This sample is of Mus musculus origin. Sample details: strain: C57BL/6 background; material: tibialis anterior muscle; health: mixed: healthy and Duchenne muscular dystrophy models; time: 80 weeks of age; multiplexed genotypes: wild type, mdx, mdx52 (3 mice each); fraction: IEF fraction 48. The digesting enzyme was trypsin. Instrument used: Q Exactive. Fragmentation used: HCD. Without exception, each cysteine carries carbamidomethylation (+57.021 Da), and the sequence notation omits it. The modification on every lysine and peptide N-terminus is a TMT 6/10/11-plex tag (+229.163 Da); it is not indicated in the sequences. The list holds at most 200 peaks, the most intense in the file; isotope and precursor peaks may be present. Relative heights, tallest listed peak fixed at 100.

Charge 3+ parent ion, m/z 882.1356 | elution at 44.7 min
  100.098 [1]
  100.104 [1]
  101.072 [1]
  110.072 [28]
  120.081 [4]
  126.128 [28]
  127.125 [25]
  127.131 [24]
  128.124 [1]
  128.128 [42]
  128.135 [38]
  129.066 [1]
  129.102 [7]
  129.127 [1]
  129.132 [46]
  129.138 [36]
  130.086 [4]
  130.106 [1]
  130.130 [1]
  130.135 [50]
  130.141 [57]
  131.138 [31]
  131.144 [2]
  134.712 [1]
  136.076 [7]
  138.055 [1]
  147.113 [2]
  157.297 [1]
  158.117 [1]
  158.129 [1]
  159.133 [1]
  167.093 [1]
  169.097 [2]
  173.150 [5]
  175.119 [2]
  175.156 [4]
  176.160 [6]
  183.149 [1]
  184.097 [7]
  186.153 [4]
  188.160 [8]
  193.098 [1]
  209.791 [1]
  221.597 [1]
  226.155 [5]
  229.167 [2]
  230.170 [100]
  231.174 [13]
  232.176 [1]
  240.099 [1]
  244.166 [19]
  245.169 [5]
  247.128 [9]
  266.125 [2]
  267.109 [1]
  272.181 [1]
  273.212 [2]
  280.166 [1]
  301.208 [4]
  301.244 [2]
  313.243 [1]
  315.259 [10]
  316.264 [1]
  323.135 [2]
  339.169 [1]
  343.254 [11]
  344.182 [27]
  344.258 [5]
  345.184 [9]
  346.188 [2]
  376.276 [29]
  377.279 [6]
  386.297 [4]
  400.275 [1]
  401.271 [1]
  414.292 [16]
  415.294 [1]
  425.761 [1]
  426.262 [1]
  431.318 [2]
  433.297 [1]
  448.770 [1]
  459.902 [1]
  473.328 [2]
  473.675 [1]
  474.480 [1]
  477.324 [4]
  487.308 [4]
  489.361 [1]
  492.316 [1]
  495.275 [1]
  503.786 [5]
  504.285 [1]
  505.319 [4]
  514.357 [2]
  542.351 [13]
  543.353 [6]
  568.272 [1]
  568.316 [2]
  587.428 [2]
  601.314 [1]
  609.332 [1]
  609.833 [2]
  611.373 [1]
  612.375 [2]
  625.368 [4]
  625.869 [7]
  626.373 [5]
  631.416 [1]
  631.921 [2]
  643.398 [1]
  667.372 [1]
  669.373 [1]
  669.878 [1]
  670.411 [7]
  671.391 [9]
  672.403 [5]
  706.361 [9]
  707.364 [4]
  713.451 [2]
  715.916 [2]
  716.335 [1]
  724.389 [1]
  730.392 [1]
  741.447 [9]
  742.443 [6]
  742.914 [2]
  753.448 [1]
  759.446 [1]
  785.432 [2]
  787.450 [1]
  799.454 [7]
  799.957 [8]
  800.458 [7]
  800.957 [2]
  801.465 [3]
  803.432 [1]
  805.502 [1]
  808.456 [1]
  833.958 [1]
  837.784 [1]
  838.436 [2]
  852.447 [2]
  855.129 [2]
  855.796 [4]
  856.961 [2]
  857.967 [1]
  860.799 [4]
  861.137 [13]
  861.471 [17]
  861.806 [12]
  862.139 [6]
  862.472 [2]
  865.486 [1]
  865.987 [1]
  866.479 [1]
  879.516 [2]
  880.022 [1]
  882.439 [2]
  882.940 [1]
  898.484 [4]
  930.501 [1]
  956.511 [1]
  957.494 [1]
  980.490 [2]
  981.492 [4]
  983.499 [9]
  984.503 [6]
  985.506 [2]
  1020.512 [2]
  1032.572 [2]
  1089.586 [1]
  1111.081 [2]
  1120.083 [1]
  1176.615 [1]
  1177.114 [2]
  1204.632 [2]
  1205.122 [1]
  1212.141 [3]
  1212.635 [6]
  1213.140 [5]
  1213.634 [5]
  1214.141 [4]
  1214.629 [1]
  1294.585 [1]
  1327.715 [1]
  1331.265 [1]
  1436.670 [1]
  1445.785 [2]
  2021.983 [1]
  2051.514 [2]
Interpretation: LAQENM[+15.9949]DLFKEQW[+31.9898]EK
P(correct): 90%
Competing matches: -
Molecular formula: C109[13C]12H189N24[15N]3O36S
Theoretical neutral mass: 2643.3823 Da
Error: +1.0 ppm
Explained intensity: 61%
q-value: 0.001
From protein: Catenin alpha-1 (Ctnna1, P26231)
Protein positions: 479-493
Protein's organism: Mus musculus
Precursor neutral mass: 2643.385 Da
Fragment assignments: 101.07 is imm Q, 120.08 is imm F, 126.13 is tag reporter, 127.13 is tag reporter, 127.13 is tag reporter, 128.12 is tag reporter, 128.13 is tag reporter, 128.14 is tag reporter, 129.13 is tag reporter, 129.13 is tag reporter, 129.14 is tag reporter, 130.13 is tag reporter, 130.14 is tag reporter, 130.14 is tag reporter, 131.14 is tag reporter, 131.14 is tag reporter, 230.17 is whole tag, 231.17 is whole tag M+1, 232.18 is whole tag M+2, 315.26 is a1+, 316.26 is a1+ M+1, 343.25 is b1+, 344.26 is b1+ M+1, 376.28 is y1+, 377.28 is y1+ M+1, 386.30 is a2+, 414.29 is b2+, 415.29 is b2+ M+1, 487.31 is y2-H2O+, 505.32 is y2+, 514.36 is a3+, 542.35 is b3+, 543.35 is b3+ M+1, 643.40 is a4+, 669.37 is y6++, 669.88 is y6++ M+1, 671.39 is b4+, 706.36 is y3-NH3+, 707.36 is y3-NH3+ M+1, 742.91 is y7++, 785.43 is b5+, 799.45 is y8++, 799.96 is y8++ M+1, 800.46 is y8++ M+2, 800.96 is y8++ M+3, 856.96 is y9++, 860.80 is prec-CH4SO+++, 980.49 is y5+, 983.50 is b7-CH4SO+, 984.50 is b7-CH4SO+ M+1, 985.51 is b7-CH4SO+ M+2